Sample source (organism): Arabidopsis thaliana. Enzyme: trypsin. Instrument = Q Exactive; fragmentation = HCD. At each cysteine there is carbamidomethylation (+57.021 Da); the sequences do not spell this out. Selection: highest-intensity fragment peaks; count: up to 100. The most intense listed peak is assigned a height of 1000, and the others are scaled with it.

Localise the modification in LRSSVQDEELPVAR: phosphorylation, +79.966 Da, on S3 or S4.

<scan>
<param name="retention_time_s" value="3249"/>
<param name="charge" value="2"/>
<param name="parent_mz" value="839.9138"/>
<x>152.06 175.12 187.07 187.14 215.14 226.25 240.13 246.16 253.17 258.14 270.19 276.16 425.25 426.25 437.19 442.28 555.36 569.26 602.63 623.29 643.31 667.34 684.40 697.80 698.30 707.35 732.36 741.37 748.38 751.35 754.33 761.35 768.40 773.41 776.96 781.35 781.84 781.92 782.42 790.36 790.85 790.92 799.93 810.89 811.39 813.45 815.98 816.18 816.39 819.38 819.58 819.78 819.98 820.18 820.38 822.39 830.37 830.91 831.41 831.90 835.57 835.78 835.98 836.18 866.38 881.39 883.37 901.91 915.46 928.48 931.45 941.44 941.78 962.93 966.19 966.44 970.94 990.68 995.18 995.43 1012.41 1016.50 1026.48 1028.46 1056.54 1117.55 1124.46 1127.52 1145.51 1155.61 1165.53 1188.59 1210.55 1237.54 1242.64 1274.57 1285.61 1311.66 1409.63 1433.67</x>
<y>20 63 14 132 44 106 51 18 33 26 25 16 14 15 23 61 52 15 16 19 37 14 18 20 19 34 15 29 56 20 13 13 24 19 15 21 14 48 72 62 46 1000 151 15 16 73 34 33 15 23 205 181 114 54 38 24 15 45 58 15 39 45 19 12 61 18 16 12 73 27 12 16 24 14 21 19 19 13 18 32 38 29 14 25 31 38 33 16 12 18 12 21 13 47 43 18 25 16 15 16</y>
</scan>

What is seen for b3 at 437.19 and y11 at 1242.64 fits S3 and does not fit S4. The site turns out to be S3: LRS[Phospho]SVQDEELPVAR.

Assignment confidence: 98%
Fragment annotation:
y1 175.12
y2 246.16
b2-NH3 253.17
b2 270.19
y4-NH3 425.25
b4-H3PO4 426.25
b3 437.19
y4 442.28
y5 555.36
b5 623.29
y6 684.40
b6 751.35
b7-H3PO4 768.40
prec-H3PO4 2+ 790.92
y7 813.45
prec-H2O 2+ 830.91
prec-H2O 2+ M+1 831.41
b7 866.38
y8 928.48
b9-H3PO4 1026.48
y9 1056.54
b9 1124.46
y10 1155.61
b10 1237.54
y11 1242.64
y12-H3PO4 1311.66
y12 1409.63
b12 1433.67